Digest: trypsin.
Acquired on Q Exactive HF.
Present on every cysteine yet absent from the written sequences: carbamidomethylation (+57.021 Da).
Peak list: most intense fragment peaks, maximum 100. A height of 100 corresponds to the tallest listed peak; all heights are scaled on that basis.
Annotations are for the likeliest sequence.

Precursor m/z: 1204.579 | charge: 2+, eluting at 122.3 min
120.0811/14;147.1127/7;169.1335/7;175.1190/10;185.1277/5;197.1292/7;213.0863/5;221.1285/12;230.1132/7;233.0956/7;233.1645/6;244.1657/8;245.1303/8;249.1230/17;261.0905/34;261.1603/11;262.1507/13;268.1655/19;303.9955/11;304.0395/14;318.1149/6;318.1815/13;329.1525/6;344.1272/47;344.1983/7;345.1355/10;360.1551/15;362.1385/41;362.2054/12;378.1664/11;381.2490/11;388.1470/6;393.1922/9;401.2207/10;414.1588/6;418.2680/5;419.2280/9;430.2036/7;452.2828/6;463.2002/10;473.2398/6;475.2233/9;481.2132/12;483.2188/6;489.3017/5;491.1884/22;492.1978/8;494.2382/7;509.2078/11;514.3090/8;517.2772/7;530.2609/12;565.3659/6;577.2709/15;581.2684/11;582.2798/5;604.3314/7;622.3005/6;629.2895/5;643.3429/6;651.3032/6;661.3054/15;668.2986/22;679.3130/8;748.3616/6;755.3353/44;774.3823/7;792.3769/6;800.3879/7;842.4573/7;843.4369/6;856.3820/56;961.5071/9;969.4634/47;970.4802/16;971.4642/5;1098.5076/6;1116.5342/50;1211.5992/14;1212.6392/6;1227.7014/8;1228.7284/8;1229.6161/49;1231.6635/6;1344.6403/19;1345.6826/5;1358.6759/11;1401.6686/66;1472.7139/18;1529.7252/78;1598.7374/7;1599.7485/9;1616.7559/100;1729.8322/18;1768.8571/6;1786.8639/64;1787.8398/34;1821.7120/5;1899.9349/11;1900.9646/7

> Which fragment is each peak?
175.1190 [y1], 262.1507 [y2], 393.1922 [y3], 494.2382 [y4], 581.2684 [y5], 668.2986 [y6], 755.3353 [y7], 856.3820 [y8], 969.4634 [y9], 1116.5342 [y10], 1229.6161 [y11], 1344.6403 [y12], 1401.6686 [y13], 1472.7139 [y14], 1529.7252 [y15], 1616.7559 [y16], 1729.8322 [y17], 1786.8639 [y18], 1899.9349 [y19], 261.0905 [b2], 362.1385 [b3], 509.2078 [b4], 679.3130 [b6], 1211.5992 [y11-H2O], 1598.7374 [y16-H2O], 1599.7485 [y16-NH3], 1768.8571 [y18-H2O], 344.1272 [b3-H2O], 491.1884 [b4-H2O], 661.3054 [b6-H2O], 774.3823 [b7-H2O], 233.0956 [a2], 481.2132 [a4], 221.1285 [int. TF-CO], 233.1645 [int. FL-CO], 249.1230 [int. TF], 261.1603 [int. FL], 318.1815 [int. FLG], 344.1983 [int. TFL-H2O], 360.1551 [int. ETF-H2O], 362.2054 [int. TFL], 378.1664 [int. ETF], 419.2280 [int. TFLG], 120.0811 [immonium F]

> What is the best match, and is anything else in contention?
METFLGLSGAGDLFLTSSSTMSR (confident, 99%)